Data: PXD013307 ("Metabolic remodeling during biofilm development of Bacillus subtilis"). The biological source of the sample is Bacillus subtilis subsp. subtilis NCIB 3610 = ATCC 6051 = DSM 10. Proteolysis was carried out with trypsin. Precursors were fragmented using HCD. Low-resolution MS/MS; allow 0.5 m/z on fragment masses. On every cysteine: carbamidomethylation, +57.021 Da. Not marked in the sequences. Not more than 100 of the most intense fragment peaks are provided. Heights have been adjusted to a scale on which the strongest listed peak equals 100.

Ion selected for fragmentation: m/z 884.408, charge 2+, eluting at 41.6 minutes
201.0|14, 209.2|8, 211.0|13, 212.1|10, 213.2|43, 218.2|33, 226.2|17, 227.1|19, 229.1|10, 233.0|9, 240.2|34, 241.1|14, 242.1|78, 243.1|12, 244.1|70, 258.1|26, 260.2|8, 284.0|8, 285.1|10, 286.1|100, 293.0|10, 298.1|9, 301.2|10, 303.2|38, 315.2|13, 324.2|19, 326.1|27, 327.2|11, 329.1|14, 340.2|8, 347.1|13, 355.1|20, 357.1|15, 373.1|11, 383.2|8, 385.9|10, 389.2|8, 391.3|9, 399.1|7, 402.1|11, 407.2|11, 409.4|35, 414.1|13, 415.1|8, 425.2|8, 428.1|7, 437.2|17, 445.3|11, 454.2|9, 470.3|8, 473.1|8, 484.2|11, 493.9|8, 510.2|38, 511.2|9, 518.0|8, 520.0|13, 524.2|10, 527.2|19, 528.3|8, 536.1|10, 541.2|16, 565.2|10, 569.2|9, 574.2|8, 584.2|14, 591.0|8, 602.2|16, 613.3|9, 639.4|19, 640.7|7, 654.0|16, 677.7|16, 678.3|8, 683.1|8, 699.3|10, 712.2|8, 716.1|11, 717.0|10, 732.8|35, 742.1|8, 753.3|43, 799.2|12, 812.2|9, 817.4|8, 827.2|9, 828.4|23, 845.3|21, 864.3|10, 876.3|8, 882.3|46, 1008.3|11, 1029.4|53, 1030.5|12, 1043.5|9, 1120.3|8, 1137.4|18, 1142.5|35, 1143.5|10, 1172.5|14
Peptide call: GDIQPDLFENEYEAK, 0.99
Calculated mass: 1766.7999 Da
Matched intensity: 28%
Protein match: Glycine--tRNA ligase beta subunit (glyS, P54381)
Protein positions: 587-601
Matched peaks:
218.2,y2
258.1,a3
286.1,b3
347.1,y3
414.1,b4
510.2,y4
511.2,b5
639.4,y5
678.3,y11(2+)
742.1,y12(2+)
753.3,y6
882.3,y7
1029.4,y8
1030.5,y8 M+1
1142.5,y9
1143.5,y9 M+1